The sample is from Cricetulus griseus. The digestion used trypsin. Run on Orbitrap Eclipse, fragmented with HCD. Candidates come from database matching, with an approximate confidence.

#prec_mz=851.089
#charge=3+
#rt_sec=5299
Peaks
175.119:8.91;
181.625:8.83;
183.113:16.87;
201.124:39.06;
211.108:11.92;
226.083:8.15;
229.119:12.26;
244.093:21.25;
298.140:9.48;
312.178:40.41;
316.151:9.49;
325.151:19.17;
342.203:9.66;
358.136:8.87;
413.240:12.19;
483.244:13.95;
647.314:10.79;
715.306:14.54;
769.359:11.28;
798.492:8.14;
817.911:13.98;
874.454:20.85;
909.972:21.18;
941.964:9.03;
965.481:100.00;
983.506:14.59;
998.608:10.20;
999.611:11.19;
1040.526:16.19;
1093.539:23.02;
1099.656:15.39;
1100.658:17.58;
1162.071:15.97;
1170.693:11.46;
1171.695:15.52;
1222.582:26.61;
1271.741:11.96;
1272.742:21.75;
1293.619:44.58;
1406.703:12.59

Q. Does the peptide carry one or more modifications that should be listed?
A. Nope.

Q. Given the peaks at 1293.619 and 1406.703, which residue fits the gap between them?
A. A gap of 113.084 fits leucine or isoleucine (L/I), residue mass 113.084.

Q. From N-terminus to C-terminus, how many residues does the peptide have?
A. The peptide is 22 residues long.

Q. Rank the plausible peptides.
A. EVNENFAIDLIAEQPVNEVDHR - 99%

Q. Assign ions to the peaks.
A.
175.12  y1
312.18  y2
769.36  y6
965.48  y8
483.24  y8²⁺
1093.54  y9
1222.58  y10
1293.62  y11
647.31  y11²⁺
1406.70  y12
817.91  y14²⁺
874.45  y15²⁺
909.97  y16²⁺
983.51  y17²⁺
1040.53  y18²⁺
1162.07  y20²⁺
229.12  b2
211.11  b2-H2O
325.15  b3-H2O
715.31  b6-H2O
201.12  a2
226.08  int NE-H2O
244.09  int NE
342.20  int IDL
358.14  int NEN
413.24  int AIDL

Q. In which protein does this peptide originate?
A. NADH dehydrogenase [ubiquinone] iron-sulfur protein 6, mitochondrial (Ndufs6, A0A8C2M7U3), residues 54 to 75; the same sequence is also encoded elsewhere (other genes: 1).